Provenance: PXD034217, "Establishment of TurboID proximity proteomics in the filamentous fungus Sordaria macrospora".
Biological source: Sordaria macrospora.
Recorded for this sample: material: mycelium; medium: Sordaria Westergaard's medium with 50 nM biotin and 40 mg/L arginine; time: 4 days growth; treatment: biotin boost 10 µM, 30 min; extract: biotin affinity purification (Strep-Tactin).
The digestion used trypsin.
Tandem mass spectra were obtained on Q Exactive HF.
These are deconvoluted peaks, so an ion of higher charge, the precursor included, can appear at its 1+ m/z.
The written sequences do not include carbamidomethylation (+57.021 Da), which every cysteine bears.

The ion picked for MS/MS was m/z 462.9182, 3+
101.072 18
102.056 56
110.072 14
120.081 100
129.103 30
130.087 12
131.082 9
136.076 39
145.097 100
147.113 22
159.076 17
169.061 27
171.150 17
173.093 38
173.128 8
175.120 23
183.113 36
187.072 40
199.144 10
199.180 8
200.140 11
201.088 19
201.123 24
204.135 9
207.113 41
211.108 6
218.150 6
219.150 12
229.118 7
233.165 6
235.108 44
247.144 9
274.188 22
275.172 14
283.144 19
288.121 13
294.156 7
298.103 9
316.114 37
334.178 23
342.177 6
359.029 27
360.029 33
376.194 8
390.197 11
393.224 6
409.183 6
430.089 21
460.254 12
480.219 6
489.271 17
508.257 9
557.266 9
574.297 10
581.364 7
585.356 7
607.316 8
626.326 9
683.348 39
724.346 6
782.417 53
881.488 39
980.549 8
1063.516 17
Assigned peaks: 120.081 is imm. F | 145.097 is a2 | 782.417 is y8 | 683.348 is y7 | 881.488 is y9 | 173.093 is b2 | 129.103 is y1-H2O | 334.178 is int SFV | 147.113 is y1 | 489.271 is y5 | 275.172 is y3 | 110.072 is imm. H | 130.087 is y1-NH3 | 390.197 is y4 | 204.135 is y2 | 626.326 is y6 | 980.549 is y10 | 294.156 is int VGH | 409.183 is int GHVD | 393.224 is int VVGH | 342.177 is y7^2+
Putative peptide: TASFVVVGHVDAGK
Confidence in the match: very strong
Could also be: none found
Modified residues: none; Chemical formula: C62H99N17O19; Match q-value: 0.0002; Residues the ladder does not order: T1-A2, S3-F4